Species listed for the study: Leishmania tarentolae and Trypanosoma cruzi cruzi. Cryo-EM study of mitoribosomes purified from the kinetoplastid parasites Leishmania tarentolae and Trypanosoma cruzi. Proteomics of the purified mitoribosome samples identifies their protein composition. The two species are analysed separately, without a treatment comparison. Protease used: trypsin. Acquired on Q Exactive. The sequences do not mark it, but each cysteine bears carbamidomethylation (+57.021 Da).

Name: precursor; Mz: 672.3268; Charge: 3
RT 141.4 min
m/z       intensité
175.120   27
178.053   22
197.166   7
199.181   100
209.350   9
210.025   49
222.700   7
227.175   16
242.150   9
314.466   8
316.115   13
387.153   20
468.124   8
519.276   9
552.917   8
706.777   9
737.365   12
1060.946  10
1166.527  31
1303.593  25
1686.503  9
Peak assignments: y1 at 175.120; a2 at 199.181; b2 at 227.175; internal-DAE at 316.115; internal-DAEA at 387.153; y4 at 519.276; y6 at 737.365; y10 at 1166.527; y11 at 1303.593
Sequence: LIDAEAVHGDEQAFWSAR (0.90)
Molecular formula: C89H131N25O29
Theoretical neutral mass: 2013.9545 Da
Precursor mass error: +2.0 ppm
Protein match: Uncharacterized protein (LtaPh_0807300, A0A640KB24)
Residues: 97-114
Species: Leishmania tarentolae
Neutral mass: 2013.959 Da
Order not shown by the fragments: D3-V7, G9-Q12, A13-F14, W15-A17